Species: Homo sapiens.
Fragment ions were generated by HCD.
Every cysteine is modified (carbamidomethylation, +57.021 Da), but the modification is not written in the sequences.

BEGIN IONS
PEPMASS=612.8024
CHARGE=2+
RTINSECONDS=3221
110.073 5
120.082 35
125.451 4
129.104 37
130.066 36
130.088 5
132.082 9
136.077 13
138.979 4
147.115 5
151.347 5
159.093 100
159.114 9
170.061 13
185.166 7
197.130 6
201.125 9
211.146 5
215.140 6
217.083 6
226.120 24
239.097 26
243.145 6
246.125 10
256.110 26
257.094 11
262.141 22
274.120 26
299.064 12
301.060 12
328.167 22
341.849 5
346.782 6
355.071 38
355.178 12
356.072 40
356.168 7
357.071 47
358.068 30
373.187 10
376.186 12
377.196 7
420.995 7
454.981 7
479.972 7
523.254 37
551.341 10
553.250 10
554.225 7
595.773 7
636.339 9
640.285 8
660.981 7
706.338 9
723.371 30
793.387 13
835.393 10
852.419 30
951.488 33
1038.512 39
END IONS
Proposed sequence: WSVESIFNKD [99%]
Chemical formula: C56H81N13O18
Mass error: +6.5 ppm
Explained intensity: 47%
Cleavages seen: 8 of 9
Residues whose order the peaks leave open: K9-D10
Marked peaks: immonium F (120.082), immonium W (159.093), int(SI) (201.125), int(ES) (217.083), int(NK) (243.145), a2 (246.125), b2-H2O (256.110), y2 (262.141), b2 (274.120), b3-H2O (355.178), b3 (373.187), y3 (376.186), y4 (523.254), y5 (636.339), y6-NH3 (706.338), y6 (723.371), y7-NH3 (835.393), y7 (852.419), y8 (951.488), y9 (1038.512)